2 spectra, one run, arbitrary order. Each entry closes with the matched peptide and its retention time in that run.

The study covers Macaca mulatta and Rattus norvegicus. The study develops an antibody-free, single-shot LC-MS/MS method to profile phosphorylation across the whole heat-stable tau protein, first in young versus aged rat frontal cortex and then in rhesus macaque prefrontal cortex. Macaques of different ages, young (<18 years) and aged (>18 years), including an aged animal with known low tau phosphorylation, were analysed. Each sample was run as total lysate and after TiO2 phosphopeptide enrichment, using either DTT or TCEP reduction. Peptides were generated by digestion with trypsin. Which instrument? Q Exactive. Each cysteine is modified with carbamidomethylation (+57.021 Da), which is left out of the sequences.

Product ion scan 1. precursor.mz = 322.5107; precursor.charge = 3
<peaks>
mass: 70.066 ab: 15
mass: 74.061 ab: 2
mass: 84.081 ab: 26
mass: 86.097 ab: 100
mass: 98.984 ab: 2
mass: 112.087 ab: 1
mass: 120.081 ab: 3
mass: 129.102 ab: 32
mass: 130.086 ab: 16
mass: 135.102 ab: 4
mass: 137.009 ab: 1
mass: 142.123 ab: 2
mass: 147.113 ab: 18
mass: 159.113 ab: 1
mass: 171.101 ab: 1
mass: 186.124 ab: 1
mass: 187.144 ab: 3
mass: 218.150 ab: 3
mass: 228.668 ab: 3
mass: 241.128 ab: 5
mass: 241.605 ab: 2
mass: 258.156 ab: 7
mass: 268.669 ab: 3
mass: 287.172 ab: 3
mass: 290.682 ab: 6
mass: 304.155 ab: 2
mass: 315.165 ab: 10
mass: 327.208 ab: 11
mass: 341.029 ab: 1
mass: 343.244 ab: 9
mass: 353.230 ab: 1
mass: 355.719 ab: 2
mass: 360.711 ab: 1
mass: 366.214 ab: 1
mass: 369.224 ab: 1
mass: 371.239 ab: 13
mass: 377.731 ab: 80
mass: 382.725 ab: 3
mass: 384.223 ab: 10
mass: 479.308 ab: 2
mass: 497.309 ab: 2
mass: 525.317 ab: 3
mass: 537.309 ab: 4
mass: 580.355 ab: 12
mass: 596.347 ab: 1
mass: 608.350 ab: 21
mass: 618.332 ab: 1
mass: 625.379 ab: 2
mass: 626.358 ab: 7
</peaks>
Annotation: 147.113 y1 +K; 74.061 y1²⁺; 218.150 y2 +A; 241.605 y4²⁺ +PS(+79.97); 371.239 b3 +LTR; 186.124 b3²⁺; 129.102 y1-H2O; 130.086 y1-NH3; 287.172 y3-H3PO4; 384.223 y4-H3PO4; 497.309 y5-H3PO4; 327.208 y6-H3PO4²⁺; 377.731 y7-H3PO4²⁺; 353.230 b3-H2O; 187.144 a2; 343.244 a3; 258.156 int(TR); 70.066 immonium P; 84.081 immonium K-NH3; 86.097 immonium L/I; 112.087 immonium R-NH3
Match: LTRIPS(+79.97)AK
Conf.: very high
RT: 48.6 min

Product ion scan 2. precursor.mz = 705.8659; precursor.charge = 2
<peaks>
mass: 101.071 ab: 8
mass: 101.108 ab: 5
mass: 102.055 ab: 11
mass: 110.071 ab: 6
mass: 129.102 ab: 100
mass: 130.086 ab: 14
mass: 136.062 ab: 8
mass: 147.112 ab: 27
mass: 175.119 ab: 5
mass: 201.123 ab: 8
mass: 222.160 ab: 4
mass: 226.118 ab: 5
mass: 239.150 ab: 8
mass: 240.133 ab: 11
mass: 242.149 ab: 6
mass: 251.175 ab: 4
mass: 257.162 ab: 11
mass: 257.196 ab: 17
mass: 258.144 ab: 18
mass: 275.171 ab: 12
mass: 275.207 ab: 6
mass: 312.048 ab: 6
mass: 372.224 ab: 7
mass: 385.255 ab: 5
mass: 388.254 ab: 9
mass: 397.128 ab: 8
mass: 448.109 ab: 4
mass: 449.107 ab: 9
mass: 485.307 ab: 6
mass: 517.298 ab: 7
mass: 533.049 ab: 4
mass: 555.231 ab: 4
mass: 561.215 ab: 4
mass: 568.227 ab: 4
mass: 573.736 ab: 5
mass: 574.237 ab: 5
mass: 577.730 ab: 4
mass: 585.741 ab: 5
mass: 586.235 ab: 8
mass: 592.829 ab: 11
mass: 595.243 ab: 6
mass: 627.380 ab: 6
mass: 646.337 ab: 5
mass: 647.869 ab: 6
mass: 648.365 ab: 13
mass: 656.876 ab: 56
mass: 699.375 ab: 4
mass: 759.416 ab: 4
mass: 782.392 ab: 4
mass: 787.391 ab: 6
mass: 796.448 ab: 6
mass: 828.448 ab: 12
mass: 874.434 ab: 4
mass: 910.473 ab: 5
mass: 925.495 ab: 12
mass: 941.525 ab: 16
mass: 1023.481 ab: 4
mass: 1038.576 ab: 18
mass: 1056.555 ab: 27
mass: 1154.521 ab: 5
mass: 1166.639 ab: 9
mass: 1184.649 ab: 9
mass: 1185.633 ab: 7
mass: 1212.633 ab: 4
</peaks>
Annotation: 147.112 y1 +K; 275.171 y2 +Q; 388.254 y3 +I; 517.298 y4 +E; 646.337 y5 +E; 759.416 y6 +L; 1154.521 y9 +DLS(+79.97); 257.196 b2 +KK; 372.224 b3 +D; 485.307 b4 +L; 1023.481 b8; 129.102 y1-H2O; 130.086 y1-NH3; 257.162 y2-H2O; 258.144 y2-NH3; 828.448 y7-H3PO4; 941.525 y8-H3PO4; 1056.555 y9-H3PO4; 1184.649 y10-H3PO4; 592.829 y10-H3PO4²⁺; 796.448 b7-H3PO4; 925.495 b8-H3PO4; 1038.576 b9-H3PO4; 1166.639 b10-H3PO4; 101.108 a1; 656.876 prec-H3PO4²⁺; 242.149 int(IQ); 101.071 immonium Q; 102.055 immonium E
Match: KKDLS(+79.97)LEEIQK
Conf.: very high
RT: 83.7 min